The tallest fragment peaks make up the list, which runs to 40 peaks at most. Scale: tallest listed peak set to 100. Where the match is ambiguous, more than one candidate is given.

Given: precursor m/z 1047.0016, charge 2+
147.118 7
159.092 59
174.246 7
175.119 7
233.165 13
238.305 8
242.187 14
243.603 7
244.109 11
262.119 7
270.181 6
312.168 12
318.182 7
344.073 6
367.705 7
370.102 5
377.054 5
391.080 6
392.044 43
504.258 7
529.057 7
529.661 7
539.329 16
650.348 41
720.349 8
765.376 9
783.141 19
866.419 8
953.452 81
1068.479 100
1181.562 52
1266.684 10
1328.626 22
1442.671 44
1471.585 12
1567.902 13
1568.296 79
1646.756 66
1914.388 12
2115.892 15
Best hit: IFWGFNFIDSTDSSSITR
How sure: very high, 99%
Mods: none
Precursor error: -0.7 ppm
Backbone bonds with an ion: 11 of 17
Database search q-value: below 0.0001
Source protein: Inositol polyphosphate 1-phosphatase (A0A3Q0KCT6)
Residues: 284-301
Neutral mass: 2091.989 Da
Interpreted peaks: y10+ 1068.479 | y9+ 953.452 | y15+ 1646.756 | imm W 159.092 | y11+ 1181.562 | y13+ 1442.671 | y6+ 650.348 | b11+ 1328.626 | a2+ 233.165 | internal WG 244.109 | b6+ 765.376 | y8+ 866.419 | b4+ 504.258 | y1+ 175.119 | internal FN 262.119

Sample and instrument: Organism: Schistosoma mansoni. Recorded for this sample: material: esophageal fragment; time: adult, 45 days after mouse infection. Proteins were digested with trypsin.